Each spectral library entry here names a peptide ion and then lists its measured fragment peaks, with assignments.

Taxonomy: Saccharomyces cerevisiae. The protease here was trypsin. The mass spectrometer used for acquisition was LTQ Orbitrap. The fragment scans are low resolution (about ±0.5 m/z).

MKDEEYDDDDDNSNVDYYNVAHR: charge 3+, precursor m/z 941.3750
  383.24  27 <y3>
  461.93  28 <y7++>
  482.27  11 <y4>
  504.30  10 <b4>
  519.54  11 <y8++>
  591.34  18
  592.47  11
  596.40  34 <y5>
  597.37  11 <y5 isotope>
  633.22  11 <b5>
  669.52  13 <y11++>
  726.59  42 <y12++>
  759.42  57 <y6>
  760.43  21 <y6 isotope>
  784.13  21 <y13++>
  796.31  16 <b6>
  809.57  10
  841.63  41 <y14++>
  884.65  12
  890.76  10
  893.34  16 <b15++ or b7-H2O>
  894.14  11
  898.05  13 <y22+++>
  899.18  52 <y15++>
  906.76  22
  908.71  12
  911.36  28 <b7>
  919.47  12
  920.48  12
  922.60  59 <y7>
  923.49  48
  924.37  29
  926.90  13
  929.54  13
  930.31  56
  956.75  15 <y16++>
  1014.17  42 <y17++>
  1026.39  17 <b8>
  1037.45  100 <y8>
  1038.44  43 <y8 isotope>
  1086.84  13
  1095.65  62 <y18++>
  1096.64  17
  1136.48  21 <y9>
  1141.38  18 <b9>
  1150.94  17 <y19-H2O++>
  1151.77  11
  1160.06  26 <y19++>
  1160.97  11
  1215.74  26 <y20-H2O++>
  1220.79  13 <b20++>
  1224.43  16 <y20++>
  1225.25  23
  1256.22  26 <b21++>
  1273.32  30
  1274.18  18
  1281.98  62 <y21++>
  1282.67  83
  1289.63  14
  1290.52  14
  1324.79  23 <b22++>
  1371.41  23 <b11>
  1372.39  12 <b11 isotope>
  1900.49  10
Conf.: confident